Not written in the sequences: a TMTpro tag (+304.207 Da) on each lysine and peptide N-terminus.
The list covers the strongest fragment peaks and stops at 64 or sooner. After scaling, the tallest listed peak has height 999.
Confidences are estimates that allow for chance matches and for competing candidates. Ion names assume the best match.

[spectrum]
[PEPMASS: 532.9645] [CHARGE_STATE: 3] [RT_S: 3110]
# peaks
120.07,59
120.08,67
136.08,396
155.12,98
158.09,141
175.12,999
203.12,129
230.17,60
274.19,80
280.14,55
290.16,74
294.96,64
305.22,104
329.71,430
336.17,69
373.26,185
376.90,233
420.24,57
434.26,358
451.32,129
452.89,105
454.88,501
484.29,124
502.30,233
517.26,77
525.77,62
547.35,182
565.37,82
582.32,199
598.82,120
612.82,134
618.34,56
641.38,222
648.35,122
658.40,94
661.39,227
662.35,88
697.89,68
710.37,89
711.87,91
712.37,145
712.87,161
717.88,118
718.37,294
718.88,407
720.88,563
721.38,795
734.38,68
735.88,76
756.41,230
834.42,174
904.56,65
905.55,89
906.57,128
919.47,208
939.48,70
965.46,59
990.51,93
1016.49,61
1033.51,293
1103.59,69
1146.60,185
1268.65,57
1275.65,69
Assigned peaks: 175.12 y1, 274.19 y2, 373.26 y3, 502.30 y4, 658.40 y5, 329.71 y5²⁺, 525.77 y8²⁺, 582.32 y9²⁺, 434.26 b1, 547.35 b2, 661.39 b3, 939.48 b5, 612.82 b7²⁺, 662.35 b8²⁺, 158.09 y1-NH3, 484.29 y4-H2O, 641.38 y5-NH3, 756.41 y6-NH3, 919.47 y7-NH3, 1033.51 y8-NH3, 517.26 y8-NH3²⁺, 1146.60 y9-NH3, 136.08 immonium Y, 305.22 tag ion
Likeliest peptide: ELNYDREVVR, 0.99
PTMs: only the fixed ones; Calculated monoisotopic mass: 1595.8592 Da; Share of listed intensity explained: 48%; Protein match: POU domain, class 6, transcription factor 1 (Pou6f1, Q07916); Precursor neutral mass: 1595.872 Da; Order taken from the database: Y4-D5

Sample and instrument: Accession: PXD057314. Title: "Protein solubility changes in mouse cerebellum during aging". Sample species: Mus musculus. Sample conditions: run type: fraction series; material: cerebellum; fraction: 42. The sample was digested using trypsin. Fragmentation was carried out by HCD, with Orbitrap Exploris 480 as the instrument.